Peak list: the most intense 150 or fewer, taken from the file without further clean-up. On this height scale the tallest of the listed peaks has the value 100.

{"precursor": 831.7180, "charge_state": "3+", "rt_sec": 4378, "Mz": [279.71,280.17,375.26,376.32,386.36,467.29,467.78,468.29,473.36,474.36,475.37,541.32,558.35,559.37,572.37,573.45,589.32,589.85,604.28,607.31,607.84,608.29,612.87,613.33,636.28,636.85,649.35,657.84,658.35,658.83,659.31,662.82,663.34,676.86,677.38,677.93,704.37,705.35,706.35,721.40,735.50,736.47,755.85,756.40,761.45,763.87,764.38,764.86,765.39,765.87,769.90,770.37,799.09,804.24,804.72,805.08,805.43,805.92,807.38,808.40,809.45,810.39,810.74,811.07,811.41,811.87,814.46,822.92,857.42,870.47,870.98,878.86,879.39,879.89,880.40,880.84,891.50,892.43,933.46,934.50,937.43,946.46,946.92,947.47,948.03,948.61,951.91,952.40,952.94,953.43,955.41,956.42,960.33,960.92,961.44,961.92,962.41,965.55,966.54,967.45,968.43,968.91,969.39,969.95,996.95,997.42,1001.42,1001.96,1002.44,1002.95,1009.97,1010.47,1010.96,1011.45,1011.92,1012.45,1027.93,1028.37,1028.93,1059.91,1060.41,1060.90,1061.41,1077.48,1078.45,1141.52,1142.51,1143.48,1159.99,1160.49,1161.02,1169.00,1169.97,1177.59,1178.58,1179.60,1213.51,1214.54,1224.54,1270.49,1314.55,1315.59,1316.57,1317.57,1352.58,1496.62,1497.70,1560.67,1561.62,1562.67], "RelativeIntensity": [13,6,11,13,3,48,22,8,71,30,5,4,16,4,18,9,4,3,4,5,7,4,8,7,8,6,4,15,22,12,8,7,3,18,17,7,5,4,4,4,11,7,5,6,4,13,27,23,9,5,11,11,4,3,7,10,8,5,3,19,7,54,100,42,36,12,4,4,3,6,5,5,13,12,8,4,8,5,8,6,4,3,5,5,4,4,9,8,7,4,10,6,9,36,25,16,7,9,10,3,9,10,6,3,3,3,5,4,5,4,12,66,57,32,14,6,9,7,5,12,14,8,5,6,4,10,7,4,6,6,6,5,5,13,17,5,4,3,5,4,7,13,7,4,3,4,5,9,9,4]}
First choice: (tmt)-RGDYPDYQQWM(ox)GFNDSIR
Reliability: secure, 99%
Alternative assignments: n/a
Mods: a TMT 6/10/11-plex tag on the N-terminus and oxidation on M11; Chemical formula: C107[13C]4H158N29[15N]O34S; Mass error: -2.4 ppm; Matched intensity: 17%; Backbone bonds with an ion: 11 of 17; Stretches of unproven order: G2-D3, P5-D6, Y7-Q8, N14-D15, S16-R18
Peak identities: 279.71 is b3^2; 375.26 is y3; 376.32 is y6^2; 386.36 is b1; 467.29 is b6^2; 558.35 is b3; 559.37 is b3 iso1; 604.28 is y5; 612.87 is b8^2; 676.86 is b9^2; 721.40 is b4; 769.90 is b10^2; 808.40 is y7; 809.45 is y7 iso1; 933.46 is b6; 934.50 is b6 iso1; 955.41 is y8; 956.42 is y8 iso1; 968.91 is y15^2; 1060.41 is b15^2; 1141.52 is y9; 1142.51 is y9 iso1; 1224.54 is b8; 1352.58 is b9; 1560.67 is y12; 1561.62 is y12 iso1

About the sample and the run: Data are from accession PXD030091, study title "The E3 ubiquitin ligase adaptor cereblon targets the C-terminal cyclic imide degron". The study covers Homo sapiens and Bos taurus. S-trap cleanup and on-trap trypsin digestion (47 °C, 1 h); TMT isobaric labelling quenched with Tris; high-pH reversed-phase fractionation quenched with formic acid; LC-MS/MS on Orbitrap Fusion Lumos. Sample conditions: material: eye lens; extract: tryptic peptides, high-pH reversed-phase fraction; fraction: 4. Peptides were generated by digestion with trypsin. Instrument and fragmentation method: Orbitrap Fusion Lumos, CID. Fragment m/z values are accurate only to about 0.5.